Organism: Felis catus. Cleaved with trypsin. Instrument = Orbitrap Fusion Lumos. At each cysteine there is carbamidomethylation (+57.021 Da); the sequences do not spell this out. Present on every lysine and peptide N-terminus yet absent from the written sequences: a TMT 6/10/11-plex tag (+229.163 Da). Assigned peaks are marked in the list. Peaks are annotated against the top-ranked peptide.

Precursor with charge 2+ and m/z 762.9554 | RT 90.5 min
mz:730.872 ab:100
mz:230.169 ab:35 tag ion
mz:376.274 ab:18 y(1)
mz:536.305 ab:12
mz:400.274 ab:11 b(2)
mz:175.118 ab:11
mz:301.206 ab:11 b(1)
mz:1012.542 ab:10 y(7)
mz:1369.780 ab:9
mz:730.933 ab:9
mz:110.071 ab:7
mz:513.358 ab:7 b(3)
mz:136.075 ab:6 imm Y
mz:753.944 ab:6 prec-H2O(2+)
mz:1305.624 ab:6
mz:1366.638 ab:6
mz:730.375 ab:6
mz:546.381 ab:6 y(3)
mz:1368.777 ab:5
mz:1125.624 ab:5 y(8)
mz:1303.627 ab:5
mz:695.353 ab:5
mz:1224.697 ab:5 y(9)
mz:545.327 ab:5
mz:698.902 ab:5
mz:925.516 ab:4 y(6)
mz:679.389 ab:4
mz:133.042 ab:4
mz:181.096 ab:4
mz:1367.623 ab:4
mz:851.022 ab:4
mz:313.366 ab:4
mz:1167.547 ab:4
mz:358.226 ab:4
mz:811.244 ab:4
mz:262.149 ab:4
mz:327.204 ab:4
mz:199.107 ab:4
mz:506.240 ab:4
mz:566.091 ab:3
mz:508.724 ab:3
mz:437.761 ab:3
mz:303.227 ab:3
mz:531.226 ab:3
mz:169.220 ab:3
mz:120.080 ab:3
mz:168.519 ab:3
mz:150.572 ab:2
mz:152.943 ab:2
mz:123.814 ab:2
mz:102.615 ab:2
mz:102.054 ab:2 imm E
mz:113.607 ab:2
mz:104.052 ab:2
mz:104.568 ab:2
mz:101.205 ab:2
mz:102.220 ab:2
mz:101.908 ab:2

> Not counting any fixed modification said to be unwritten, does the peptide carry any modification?
No, none.

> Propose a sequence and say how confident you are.
1) AVISYSEGLK | 99%

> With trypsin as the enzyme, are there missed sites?
No missed cleavages.

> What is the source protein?
Tetratricopeptide repeat domain 4 (TTC4, A0ABI7XY44), residues 100 to 109.

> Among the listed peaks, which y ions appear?
y1, y3, y6, y7, y8 and y9.